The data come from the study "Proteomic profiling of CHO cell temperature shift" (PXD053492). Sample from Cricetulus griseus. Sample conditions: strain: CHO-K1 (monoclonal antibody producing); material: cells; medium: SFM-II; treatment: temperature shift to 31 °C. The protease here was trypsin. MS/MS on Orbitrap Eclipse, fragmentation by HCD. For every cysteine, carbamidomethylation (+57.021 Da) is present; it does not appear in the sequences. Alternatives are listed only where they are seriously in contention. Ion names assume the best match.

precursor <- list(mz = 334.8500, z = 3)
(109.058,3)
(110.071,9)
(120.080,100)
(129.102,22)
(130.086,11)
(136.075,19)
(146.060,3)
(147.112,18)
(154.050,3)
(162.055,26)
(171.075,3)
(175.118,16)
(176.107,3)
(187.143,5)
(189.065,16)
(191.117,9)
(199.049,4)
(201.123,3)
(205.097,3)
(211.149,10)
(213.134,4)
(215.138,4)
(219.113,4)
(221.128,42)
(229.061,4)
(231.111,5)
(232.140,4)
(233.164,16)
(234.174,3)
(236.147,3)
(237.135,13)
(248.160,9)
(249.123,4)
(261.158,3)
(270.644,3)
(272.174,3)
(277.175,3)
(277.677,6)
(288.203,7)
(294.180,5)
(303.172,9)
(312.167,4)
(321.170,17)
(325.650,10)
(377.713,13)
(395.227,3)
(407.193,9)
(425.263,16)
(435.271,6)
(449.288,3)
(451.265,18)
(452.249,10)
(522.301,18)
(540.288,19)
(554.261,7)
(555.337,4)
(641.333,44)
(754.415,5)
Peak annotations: y1 +R = 175.12 | y2 +I = 288.20 | y3 +H = 425.26 | y3^2 = 213.13 | y4 +D = 540.29 | y4^2 = 270.64 | y5 +T = 641.33 | y5^2 = 321.17 | y6 +I = 754.42 | y6^2 = 377.71 | b2 +TF = 249.12 | y5-18^2 = 312.17 | b2-18 = 231.11 | a2 = 221.13 | int IT-28 = 187.14 | int IT = 215.14 | int FI-28 = 233.16 | int FI = 261.16 | immonium H = 110.07 | immonium F = 120.08
Likeliest peptide: TFITDHIR, 99%
Mods: none; Molecular formula: C45H71N13O13; Theoretical neutral mass: 1001.5294 Da; Precursor error: -1.3 ppm; Explained intensity: 52%; Cleavages seen: 6 of 7; Precursor neutral mass: 1001.528 Da; Order taken from the database: T1-F2